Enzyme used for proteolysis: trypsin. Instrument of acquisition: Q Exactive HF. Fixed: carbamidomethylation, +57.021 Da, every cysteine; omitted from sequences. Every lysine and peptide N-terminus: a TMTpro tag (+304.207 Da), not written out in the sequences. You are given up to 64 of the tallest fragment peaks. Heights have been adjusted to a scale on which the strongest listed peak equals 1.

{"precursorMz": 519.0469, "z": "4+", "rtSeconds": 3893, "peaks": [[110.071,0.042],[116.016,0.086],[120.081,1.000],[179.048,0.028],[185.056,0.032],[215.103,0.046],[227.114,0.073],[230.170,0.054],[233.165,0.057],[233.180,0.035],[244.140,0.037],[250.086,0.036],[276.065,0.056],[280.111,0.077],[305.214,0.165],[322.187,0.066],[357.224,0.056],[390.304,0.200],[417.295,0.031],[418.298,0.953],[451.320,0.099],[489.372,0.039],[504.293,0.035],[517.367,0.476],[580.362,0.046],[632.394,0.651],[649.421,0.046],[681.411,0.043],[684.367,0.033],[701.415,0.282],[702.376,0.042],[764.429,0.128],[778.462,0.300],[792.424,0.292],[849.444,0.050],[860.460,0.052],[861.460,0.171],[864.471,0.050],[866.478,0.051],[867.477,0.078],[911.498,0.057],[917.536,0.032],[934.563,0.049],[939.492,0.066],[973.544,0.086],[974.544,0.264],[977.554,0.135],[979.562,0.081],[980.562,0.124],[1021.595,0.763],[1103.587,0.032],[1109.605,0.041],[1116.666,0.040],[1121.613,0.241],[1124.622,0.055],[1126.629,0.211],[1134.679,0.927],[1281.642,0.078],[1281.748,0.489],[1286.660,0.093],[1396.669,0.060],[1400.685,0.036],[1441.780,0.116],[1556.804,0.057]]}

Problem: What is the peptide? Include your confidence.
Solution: LVDCFISRPTEK
P(correct): 99%

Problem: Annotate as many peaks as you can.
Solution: 120.081 (imm F), 418.298 (b1), 1134.679 (y7), 1021.595 (y6), 632.394 (b3), 1281.748 (y8), 517.367 (b2), 778.462 (y4), 792.424 (b4), 390.304 (a1), 305.214 (cleaved tag), 764.429 (a4), 1441.780 (y9), 451.320 (y1), 939.492 (b5), 911.498 (a5), 1556.804 (y10), 276.065 (internal DC), 357.224 (internal ISR), 934.563 (y5), 580.362 (y2), 215.103 (internal VD), 681.411 (y3), 1116.666 (y7-H2O), 489.372 (a2), 244.140 (internal SR), 504.293 (internal FISR), 917.536 (y5-NH3)

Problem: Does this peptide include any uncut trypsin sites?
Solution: Missed sites: 0.

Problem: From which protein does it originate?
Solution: Gap junction protein (Gjb6, A6KHB2), residues 177 to 188.

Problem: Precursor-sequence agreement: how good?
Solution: The expected m/z is 519.0469, making the error 0.0 ppm.